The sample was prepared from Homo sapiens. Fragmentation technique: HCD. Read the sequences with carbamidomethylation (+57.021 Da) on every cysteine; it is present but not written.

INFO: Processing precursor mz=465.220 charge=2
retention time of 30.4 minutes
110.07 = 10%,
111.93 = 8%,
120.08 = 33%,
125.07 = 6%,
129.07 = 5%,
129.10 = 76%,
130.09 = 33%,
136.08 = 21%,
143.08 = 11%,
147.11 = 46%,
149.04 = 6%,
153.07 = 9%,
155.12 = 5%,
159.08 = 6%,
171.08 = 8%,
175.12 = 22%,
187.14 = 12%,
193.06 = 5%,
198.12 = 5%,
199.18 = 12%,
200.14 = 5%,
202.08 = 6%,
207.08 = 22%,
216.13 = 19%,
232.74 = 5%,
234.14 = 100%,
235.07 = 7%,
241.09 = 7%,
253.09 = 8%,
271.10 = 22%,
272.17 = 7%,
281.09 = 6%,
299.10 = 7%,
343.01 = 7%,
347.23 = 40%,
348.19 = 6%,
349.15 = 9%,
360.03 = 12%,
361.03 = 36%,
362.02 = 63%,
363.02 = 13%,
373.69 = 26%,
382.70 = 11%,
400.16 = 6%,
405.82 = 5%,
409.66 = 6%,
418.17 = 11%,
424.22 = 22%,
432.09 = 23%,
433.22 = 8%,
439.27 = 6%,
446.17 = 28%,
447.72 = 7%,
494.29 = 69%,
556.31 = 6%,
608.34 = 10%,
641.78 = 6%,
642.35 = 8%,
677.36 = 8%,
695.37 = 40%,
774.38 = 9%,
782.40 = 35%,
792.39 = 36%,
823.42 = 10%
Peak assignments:
mz,ion
147.11,y1 +K
234.14,y2 +S
347.23,y3 +L
494.29,y4 +F
608.34,y5 +N
695.37,y6 +S
348.19,y6++
782.40,y7 +S
235.07,b2 +M[+15.9949]S
129.10,y1-H2O
130.09,y1-NH3
216.13,y2-H2O
677.36,y6-H2O
382.70,y7-H2O++
171.08,b2-CH4SO
207.08,a2
433.22,p-CH4SO++
202.08,int(SN)
349.15,int(SNF)
120.08,imm F
Candidate peptides:
  M[+15.9949]SSNFLSK, probability 0.99
PTMs: oxidation on M1; Intensity explained: 51%; Taxon: Homo sapiens; Observed mass: 928.425 Da